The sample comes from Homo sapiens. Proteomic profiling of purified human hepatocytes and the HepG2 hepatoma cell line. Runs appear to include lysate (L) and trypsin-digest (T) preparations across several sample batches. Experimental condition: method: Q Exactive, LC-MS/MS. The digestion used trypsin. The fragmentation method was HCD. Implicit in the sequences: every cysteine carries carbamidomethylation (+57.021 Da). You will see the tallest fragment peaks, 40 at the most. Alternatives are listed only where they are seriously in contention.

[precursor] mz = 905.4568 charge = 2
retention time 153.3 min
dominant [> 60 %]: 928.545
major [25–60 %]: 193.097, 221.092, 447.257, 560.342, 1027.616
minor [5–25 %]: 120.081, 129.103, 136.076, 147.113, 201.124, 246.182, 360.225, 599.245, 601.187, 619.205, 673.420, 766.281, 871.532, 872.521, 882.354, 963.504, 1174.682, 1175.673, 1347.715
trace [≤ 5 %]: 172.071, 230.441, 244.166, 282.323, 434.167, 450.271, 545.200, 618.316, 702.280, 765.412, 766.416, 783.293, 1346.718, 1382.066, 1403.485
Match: GYEN(deam)GNFVGPTIISNVK, likely / GYENGN(deam)FVGPTIISNVK, unlikely
Source protein: Methylmalonate-semialdehyde/malonate-semialdehyde dehydrogenase [acylating], mitochondrial (ALDH6A1, Q02252)
Protein positions: 392-408
Species: Homo sapiens
Labelled peaks, assuming the first: 120.08 [F immonium] | 129.10 [y1-H2O] | 136.08 [Y immonium] | 147.11 [y1] | 172.07 [internal-GN] | 193.10 [a2] | 201.12 [internal-IS] | 221.09 [b2] | 246.18 [y2] | 360.23 [y3] | 434.17 [internal-N(deam)GNF] | 447.26 [y4] | 560.34 [y5] | 619.21 [b6-NH3] | 673.42 [y6] | 783.29 [b7] | 871.53 [y8] | 882.35 [b8] | 928.55 [y9] | 1027.62 [y10] | 1174.68 [y11]